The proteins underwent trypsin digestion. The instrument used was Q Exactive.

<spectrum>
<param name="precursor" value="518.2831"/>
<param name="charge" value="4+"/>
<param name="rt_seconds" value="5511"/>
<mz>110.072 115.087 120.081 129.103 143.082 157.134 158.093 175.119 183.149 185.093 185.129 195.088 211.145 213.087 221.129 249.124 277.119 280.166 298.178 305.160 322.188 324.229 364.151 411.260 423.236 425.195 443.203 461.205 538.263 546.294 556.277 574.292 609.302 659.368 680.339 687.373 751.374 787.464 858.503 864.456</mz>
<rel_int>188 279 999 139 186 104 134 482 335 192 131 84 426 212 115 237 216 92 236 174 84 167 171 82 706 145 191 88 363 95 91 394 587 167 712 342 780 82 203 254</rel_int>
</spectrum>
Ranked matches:
#1 HGFTPFITPDVAKEEILR (probable)
Molecular formula: C96H148N24O27; Calculated monoisotopic mass: 2069.0946 Da; Bonds covered: 6 of 17; Source protein: Serine--tRNA ligase (serS, A0AA87TG11)
Interpreted peaks: 175.119 y1, 659.368 y5, 787.464 y6, 858.503 y7, 195.088 b2, 443.203 b4, 158.093 y1-NH3, 425.195 b4-H2O, 110.072 Imm-H, 120.081 Imm-F
Further peaks fit a co-eluting peptide: FESPIILAAADTFR (3+), giving 277.119 b2, 322.188 y2, 364.151 b3, 423.236 y3, 461.205 b4, 538.263 y4, 609.302 y5, 680.339 y6, 687.373 b6, 751.374 y7, 864.456 y8